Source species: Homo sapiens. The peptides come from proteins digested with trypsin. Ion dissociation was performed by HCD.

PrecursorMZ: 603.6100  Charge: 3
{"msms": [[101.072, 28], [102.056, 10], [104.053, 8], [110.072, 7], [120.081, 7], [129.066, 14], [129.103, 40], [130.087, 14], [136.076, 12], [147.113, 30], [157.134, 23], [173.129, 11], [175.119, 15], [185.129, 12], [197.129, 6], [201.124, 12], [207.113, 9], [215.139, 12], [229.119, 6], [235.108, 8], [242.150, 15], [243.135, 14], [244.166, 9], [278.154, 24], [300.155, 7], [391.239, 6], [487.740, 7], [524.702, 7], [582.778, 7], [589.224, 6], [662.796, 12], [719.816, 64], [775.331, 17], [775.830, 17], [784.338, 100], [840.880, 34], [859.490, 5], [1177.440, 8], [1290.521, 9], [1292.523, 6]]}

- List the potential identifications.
  GAIENC[Carbamidomethyl]C[Carbamidomethyl]RAEQEIMK
Confidence: 99%

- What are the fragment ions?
  147.113 = y1, 278.154 = y2, 391.239 = y3, 582.778 = y9^2, 662.796 = y10^2, 719.816 = y11^2, 784.338 = y12^2, 840.880 = y13^2, 129.066 = b2, 242.150 = b3, 129.103 = y1-H2O, 130.087 = y1-NH3, 775.331 = y12-H2O^2, 775.830 = y12-NH3^2, 101.072 = a2, 157.134 = internal-AI-CO, 185.129 = internal-AI, 215.139 = internal-IE-CO, 243.135 = internal-IE, 102.056 = immonium E, 104.053 = immonium M

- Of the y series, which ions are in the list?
  y1, y2, y3, y9, y10, y11, y12 and y13.

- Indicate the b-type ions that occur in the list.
  b2 and b3.

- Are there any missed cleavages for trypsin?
  Number missed: 1, directly after R8.